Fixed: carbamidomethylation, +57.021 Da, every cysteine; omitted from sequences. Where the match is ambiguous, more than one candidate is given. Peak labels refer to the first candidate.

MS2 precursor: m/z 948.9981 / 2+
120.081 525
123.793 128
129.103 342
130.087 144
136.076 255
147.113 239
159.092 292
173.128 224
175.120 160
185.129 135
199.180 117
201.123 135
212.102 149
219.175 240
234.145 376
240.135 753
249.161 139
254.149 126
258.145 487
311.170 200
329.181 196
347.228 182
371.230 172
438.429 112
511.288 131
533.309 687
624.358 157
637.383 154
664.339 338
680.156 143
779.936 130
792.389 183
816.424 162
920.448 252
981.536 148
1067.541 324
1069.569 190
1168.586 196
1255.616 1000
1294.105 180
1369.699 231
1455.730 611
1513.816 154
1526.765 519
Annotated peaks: y1 +K 147.113, y2 +S 234.145, y3 +I 347.228, y4 +W 533.309, y8 1067.541, y9 +T 1168.586, y10 +S 1255.616, y12 +SL 1455.730, y13 +A 1526.765, b3 +GSI 258.145, b4 +L 371.230, y1-H2O 129.103, y1-NH3 130.087, b3-H2O 240.135, b6-H2O 511.288, internal SI-CO 173.128, internal LA 185.129, internal SI 201.123, immonium F 120.081, immonium W 159.092
Leading candidate: GSILASLSTFQQMWISK
Posterior probability: 99%
Mods: none
Theoretical neutral mass: 1895.9815 Da
Bond coverage: 10 of 16
Precursor neutral mass: 1895.982 Da
Residues whose order the peaks leave open: G1-I3, S6-L7, F10-M13

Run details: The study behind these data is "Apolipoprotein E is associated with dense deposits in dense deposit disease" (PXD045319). The sample was obtained from Homo sapiens. Sample conditions: material: laser-microdissected glomeruli (FFPE kidney biopsy). The protein sample was treated with trypsin for digestion.